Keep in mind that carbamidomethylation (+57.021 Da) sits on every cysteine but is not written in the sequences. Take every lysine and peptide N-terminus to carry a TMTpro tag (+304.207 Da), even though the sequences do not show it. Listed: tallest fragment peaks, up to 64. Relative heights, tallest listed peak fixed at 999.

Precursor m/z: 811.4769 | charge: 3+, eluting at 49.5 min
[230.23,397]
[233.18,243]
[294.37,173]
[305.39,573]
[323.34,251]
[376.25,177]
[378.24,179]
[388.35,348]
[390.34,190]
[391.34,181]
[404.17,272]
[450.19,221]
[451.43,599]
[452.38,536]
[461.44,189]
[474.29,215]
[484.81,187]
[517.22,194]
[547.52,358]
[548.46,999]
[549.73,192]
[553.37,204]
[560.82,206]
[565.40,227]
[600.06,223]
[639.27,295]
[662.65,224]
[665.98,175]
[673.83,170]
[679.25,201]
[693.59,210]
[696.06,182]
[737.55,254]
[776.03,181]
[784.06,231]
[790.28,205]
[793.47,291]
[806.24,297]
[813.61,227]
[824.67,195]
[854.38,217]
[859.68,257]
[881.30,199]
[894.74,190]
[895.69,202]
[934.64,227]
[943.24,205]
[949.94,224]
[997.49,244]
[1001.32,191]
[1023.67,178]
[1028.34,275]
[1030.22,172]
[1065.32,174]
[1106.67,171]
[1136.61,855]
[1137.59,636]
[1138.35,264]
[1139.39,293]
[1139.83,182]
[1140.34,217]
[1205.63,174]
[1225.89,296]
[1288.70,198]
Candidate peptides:
  FLGDSAAGMAIKNPK - 99%
PTMs: only the fixed ones; Chemical formula: C91[13C]21H185N21[15N]6O29S; Calculated monoisotopic mass: 2431.4079 Da; Error: +0.4 ppm; Explained intensity: 20%; Bond coverage: 8 of 14; Species: Mus musculus; Observed mass: 2431.409 Da; Order not shown by the fragments: F1-L2, G3-D4, A7-G8, M9-K12
Peak annotations: 548.46 = y2; 451.43 = y1; 547.52 = b2-H2O; 737.55 = b4; 565.40 = b2; 662.65 = y3; 943.24 = b13²⁺; 895.69 = b6; 824.67 = b5; 1023.67 = b8

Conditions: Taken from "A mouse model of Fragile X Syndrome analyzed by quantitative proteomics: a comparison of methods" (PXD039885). This sample is of Mus musculus origin. Recorded for this sample: material: cerebellum; tmt mix: wild type and Fmr1 knockout. Proteolysis: trypsin. The measurements used Orbitrap Eclipse as the mass spectrometer and HCD for fragmentation. Fragments were measured at unit resolution, so match them within 0.5 m/z.